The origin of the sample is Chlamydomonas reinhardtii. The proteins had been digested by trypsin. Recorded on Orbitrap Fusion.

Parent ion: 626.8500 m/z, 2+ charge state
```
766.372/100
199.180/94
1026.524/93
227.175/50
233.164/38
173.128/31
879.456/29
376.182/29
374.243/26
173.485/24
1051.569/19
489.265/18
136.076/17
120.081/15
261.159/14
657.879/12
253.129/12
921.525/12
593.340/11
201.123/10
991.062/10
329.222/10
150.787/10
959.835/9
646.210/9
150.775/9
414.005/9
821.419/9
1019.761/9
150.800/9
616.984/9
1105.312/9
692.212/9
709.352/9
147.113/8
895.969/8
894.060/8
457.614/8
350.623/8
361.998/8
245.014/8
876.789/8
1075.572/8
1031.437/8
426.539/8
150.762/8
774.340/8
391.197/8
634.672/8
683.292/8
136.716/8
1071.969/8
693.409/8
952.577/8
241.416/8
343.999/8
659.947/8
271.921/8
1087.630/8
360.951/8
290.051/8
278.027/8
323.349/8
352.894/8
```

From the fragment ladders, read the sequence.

A neutral mass of 1251.685 Da follows from the precursor at m/z 626.8500 with charge 2+.

The y-ion series, read from the C-terminus, with a start of 19.018 (water plus a proton):
y1 147.113: +128.095 = K
y3 376.182: +229.069 = a mass that would fit D + N
y4 489.265: +113.083 = L/I
y6 709.352: +220.087 = a mass that would fit G + Y
y7 766.372: +57.020 = G
y8 879.456: +113.084 = L/I
y9 1026.524: +147.068 = F
From the last y ion to the intact peptide (MH+): 226.17 = a gap consistent with L/I + L/I

Take a proton (1.007) as the start and read the b series from the N-terminus:
b2 227.175: +226.168 = a gap consistent with L/I + L/I
b3 374.243: +147.068 = F

So far the sequence reads [226.168]FLG[220.087]L[229.069]K, with masses in place of the unread parts. I and L are not distinguished.

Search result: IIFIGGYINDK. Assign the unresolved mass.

II accounts for the 226.168 gap (calc. 226.168).
GY accounts for the 220.087 gap (calc. 220.085).
ND accounts for the 229.069 gap (calc. 229.070).
Calculated mass 1251.686 Da; observed 1251.685 Da.

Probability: 99%
Interpreted peaks: 120.08 = F immonium, 136.08 = Y immonium, 147.11 = y1, 199.18 = a2, 227.18 = b2, 233.16 = IF-CO internal, 261.16 = IF internal, 374.24 = b3, 376.18 = y3, 391.20 = YIN internal, 489.27 = y4, 709.35 = y6, 766.37 = y7, 879.46 = y8, 1026.52 = y9